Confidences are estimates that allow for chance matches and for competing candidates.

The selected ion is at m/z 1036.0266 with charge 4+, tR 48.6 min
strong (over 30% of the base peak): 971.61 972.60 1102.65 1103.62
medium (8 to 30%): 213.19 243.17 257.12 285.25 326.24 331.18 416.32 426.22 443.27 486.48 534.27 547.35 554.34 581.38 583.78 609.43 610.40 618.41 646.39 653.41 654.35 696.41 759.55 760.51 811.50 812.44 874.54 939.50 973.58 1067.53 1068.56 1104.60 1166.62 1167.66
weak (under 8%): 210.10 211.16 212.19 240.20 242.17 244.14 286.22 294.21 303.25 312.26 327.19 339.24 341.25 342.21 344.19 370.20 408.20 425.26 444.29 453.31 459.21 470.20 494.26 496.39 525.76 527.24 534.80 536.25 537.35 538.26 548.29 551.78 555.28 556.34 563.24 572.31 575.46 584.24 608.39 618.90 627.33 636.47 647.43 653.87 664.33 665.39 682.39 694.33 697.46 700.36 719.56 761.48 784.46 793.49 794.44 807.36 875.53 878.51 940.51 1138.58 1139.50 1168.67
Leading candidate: RQPNISDQQVSALSYSDQIQQPLTNQVMPDIVMLQR
Match confidence: secure, 99%
Next best: none
Formula: C176H290N52O59S2
Calculated mass: 4140.0732 Da
Precursor mass error: +1.0 ppm
Cleavages seen: 16 of 35
Species: Homo sapiens
Observed mass: 4140.077 Da
Peaks accounted for:
y8: 971.61
y8 13C: 972.60
y9: 1102.65
y9 13C: 1103.62
b5: 609.43
y6: 759.55
b7: 811.50
y4: 547.35
y5: 646.39
b2: 285.25
b9: 1067.53
b10: 1166.62
b9++: 534.27
b8: 939.50
b6: 696.41
a5: 581.38
y7: 874.54
y8++: 486.48
b10 13C: 1167.66
y3: 416.32
b5 13C: 610.40
y6 13C: 760.51
b7 13C: 812.44
b10++: 583.78
b9 13C: 1068.56
y2: 303.25
y5 13C: 647.43
b4: 496.39
y7 13C: 875.53
y4 13C: 548.29
b8 13C: 940.51
b6 13C: 697.46
b7-H2O: 793.49

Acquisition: This one is from Homo sapiens. Experimental condition: method: Orbitrap Fusion Lumos, label-free. The proteins underwent trypsin digestion. The data were collected using HCD fragmentation. Fragment m/z values are accurate only to about 0.5.